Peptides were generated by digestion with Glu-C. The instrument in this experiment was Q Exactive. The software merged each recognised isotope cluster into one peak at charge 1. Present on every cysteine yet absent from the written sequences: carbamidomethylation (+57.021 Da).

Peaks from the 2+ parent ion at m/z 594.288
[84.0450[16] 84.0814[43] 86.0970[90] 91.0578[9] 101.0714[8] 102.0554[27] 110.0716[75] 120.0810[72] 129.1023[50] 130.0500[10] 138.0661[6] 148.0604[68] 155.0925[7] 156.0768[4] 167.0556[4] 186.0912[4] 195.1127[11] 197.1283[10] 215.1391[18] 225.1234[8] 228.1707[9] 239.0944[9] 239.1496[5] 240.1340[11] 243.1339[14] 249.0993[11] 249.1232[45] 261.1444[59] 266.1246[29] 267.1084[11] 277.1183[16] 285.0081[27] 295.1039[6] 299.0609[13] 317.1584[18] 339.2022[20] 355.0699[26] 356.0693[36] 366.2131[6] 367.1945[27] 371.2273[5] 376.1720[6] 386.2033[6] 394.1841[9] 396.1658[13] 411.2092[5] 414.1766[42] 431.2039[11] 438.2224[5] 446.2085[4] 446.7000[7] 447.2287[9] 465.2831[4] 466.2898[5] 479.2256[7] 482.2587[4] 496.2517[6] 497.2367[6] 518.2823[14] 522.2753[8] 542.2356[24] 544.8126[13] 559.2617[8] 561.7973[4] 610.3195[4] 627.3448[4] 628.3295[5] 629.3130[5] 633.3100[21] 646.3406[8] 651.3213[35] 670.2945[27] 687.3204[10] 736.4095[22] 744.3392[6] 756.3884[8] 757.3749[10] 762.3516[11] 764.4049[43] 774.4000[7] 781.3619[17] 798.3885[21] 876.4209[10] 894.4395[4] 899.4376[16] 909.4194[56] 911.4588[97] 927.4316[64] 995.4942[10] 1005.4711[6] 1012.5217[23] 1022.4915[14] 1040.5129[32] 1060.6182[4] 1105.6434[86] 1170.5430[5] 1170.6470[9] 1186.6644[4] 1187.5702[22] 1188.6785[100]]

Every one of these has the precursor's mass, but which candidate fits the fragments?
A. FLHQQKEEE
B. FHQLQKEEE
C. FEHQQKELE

Answer C: FEHQQKELE. Looking at matched b and y ions, we get 4 for A, 3 for B and 13 for C.

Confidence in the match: near certain, 99%
Peak assignments: imm. E-H2O (84.0450), imm. K-NH3 (84.0814), imm. L/I (86.0970), imm. Q (101.0714), imm. E (102.0554), imm. H (110.0716), imm. F (120.0810), y1-H2O (130.0500), y1 (148.0604), y2-H2O (243.1339), internal EH-H2O (249.0993), a2 (249.1232), y2 (261.1444), internal HQ (266.1246), internal EH (267.1084), b2 (277.1183), internal KEL (371.2273), internal QKE (386.2033), internal HQQ (394.1841), b3-H2O (396.1658), b3 (414.1766), y7-H2O 2+ (447.2287), y4 (518.2823), internal HQQK (522.2753), b4 (542.2356), y5-H2O (628.3295), y5-NH3 (629.3130), y5 (646.3406), b5 (670.2945), y6-H2O (756.3884), y6-NH3 (757.3749), y6 (774.4000), b6-NH3 (781.3619), b6 (798.3885), y7-NH3 (894.4395), a7 (899.4376), b7-H2O (909.4194), y7 (911.4588), b7 (927.4316), a8 (1012.5217), b8 (1040.5129), p (1187.5702)